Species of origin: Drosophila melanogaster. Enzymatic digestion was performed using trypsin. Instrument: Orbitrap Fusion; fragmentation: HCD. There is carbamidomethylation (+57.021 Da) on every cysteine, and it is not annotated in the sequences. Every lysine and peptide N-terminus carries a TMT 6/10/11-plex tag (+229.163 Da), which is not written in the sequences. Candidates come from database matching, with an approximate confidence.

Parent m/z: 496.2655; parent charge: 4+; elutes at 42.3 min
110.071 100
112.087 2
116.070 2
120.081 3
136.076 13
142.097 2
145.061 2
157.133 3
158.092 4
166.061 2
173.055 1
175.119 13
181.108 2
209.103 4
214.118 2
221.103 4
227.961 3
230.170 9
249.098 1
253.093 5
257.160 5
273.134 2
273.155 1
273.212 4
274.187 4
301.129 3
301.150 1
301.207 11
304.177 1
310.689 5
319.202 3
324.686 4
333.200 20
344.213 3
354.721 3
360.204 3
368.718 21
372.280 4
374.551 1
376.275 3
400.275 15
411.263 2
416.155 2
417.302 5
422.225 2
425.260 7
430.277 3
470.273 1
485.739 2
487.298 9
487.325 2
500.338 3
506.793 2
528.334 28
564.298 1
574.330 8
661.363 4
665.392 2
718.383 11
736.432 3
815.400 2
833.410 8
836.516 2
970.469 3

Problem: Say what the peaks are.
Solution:
175.119	y1
274.187	y2
430.277	y4
487.298	y5
574.330	y6
661.363	y7
718.383	y8
833.410	y9
970.469	y10
485.739	y10 2+
301.207	b1
400.275	b2
528.334	b3
665.392	b4
333.200	b4 2+
736.432	b5
368.718	b5 2+
425.260	b6 2+
506.793	b7 2+
422.225	b9 3+
158.092	y1-NH3
257.160	y2-NH3
470.273	y5-NH3
815.400	y9-H2O
324.686	b4-NH3 2+
360.204	b5-NH3 2+
273.212	a1
372.280	a2
500.338	a3
145.061	int(GS)
173.055	int(DG)
181.108	int(HA-CO)
209.103	int(HA)
214.118	int(GGV)
253.093	int(HD)
273.134	int(YH-CO)
301.129	int(YH)
301.150	int(SGGV)
416.155	int(YHD)
110.071	immonium H
112.087	immonium R-NH3
136.076	immonium Y
230.170	intact tag

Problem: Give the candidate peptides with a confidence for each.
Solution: AVQHAIYHDGSSGGVVR
Certainty: 99%

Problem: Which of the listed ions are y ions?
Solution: y1, y2, y4, y5, y6, y7, y8, y9 and y10.

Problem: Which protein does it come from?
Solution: Proteasome subunit beta (Prosbeta1, Q95SA6), residues 174 to 190.